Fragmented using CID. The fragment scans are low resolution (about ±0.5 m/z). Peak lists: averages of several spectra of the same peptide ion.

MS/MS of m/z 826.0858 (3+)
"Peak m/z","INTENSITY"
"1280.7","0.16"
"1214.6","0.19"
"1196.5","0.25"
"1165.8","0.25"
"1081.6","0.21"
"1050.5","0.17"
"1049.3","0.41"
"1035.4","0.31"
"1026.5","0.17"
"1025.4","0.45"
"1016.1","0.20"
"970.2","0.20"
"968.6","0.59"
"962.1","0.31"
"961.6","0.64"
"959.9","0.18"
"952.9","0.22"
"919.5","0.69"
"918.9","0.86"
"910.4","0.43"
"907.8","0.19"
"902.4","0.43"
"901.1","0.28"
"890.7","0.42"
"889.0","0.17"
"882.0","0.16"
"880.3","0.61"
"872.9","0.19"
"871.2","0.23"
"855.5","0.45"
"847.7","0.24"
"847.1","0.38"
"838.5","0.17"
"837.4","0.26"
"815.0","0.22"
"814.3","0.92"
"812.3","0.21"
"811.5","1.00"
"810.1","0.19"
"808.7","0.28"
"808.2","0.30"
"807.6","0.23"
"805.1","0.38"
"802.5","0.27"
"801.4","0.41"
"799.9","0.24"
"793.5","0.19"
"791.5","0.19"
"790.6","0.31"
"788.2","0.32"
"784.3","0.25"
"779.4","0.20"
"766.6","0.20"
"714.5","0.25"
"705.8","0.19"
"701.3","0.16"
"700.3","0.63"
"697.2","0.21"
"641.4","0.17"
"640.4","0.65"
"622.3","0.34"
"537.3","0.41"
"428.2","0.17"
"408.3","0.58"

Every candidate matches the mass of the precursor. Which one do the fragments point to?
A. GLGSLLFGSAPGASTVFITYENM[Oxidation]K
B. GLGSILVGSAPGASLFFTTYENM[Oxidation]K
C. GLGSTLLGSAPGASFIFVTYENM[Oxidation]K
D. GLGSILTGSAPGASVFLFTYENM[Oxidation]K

Option B: GLGSILVGSAPGASLFFTTYENM[Oxidation]K.

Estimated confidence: high, 99%
Peak assignments: [(408.3, "y3"), (537.3, "y4"), (700.3, "y5"), (801.4, "y6"), (902.4, "y7"), (1196.5, "y9"), (811.5, "y14^2+"), (847.1, "y15^2+"), (890.7, "y16^2+"), (918.9, "y17^2+"), (968.6, "y18^2+"), (1025.4, "y19^2+"), (1081.6, "y20^2+"), (428.2, "b5"), (640.4, "b7"), (855.5, "b10"), (1280.7, "b15"), (714.5, "b16^2+"), (788.2, "b17^2+"), (889.0, "b19^2+"), (1035.4, "b21^2+"), (1165.8, "b23^2+"), (784.3, "y6-17"), (961.6, "b20-18^2+"), (641.4, "b7 M+1"), (701.3, "y5 M+1"), (802.5, "y6 M+1")]